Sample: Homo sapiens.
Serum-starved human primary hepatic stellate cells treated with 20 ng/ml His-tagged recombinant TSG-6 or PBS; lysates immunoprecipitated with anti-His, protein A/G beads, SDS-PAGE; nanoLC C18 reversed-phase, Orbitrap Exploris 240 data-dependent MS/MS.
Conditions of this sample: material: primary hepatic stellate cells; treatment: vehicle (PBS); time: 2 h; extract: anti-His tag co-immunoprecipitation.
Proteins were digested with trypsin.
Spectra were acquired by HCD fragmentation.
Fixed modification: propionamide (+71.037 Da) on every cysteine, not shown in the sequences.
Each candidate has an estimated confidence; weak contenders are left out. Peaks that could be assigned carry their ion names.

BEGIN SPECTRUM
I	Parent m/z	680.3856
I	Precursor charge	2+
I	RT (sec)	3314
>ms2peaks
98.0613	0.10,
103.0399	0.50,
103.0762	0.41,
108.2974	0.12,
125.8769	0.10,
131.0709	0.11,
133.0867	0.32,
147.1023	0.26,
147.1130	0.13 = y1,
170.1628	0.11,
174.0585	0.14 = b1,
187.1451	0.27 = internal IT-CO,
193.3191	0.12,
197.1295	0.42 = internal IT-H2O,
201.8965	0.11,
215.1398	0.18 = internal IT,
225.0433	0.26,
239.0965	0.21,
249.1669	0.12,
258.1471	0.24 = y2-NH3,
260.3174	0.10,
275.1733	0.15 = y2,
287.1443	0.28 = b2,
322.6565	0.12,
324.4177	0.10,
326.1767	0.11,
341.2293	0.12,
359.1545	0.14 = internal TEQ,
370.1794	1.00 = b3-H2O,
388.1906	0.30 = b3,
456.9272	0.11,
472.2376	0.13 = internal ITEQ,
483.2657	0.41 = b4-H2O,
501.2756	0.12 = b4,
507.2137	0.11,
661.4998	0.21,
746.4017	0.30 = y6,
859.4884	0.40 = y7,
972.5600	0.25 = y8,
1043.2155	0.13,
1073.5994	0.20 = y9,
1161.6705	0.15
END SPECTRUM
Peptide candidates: {"[Acetyl]-MITLITEQLQK": 0.99}
PTMs: acetylation on the N-terminus | Formula: C60H106N14O19S | Monoisotopic mass: 1358.7479 Da | Bonds covered: 7 of 10 | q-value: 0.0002 | Protein: Protein FAM53C (FAM53C, Q9NYF3) | Location: 1-11 | Precursor neutral mass: 1358.757 Da